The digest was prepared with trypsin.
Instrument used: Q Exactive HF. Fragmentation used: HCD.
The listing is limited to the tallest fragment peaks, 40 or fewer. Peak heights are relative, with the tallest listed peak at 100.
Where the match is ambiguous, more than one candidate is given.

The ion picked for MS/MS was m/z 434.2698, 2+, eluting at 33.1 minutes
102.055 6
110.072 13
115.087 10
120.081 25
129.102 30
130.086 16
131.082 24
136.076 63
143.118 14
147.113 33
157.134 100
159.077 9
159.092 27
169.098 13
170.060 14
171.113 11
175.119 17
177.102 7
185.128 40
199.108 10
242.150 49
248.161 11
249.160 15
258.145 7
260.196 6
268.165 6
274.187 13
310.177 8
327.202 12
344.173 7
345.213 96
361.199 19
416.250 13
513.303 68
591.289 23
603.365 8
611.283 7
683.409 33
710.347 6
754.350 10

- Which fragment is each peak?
  129.102 [y1-H2O], 130.086 [y1-NH3], 143.118 [internal LG-CO], 147.113 [y1], 157.134 [a2], 169.098 [internal PA], 171.113 [internal LG], 185.128 [b2], 199.108 [internal PT], 242.150 [b3], 248.161 [y2], 268.165 [internal GLP], 327.202 [y3-H2O], 345.213 [y3], 416.250 [y4], 513.303 [y5], 683.409 [y7]

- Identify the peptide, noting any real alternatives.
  {"ALGLPAPTK": "99%"}

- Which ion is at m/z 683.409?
  It is y7 at m/z 683.409: the last 7 residues (GLPAPTK), charge 1+.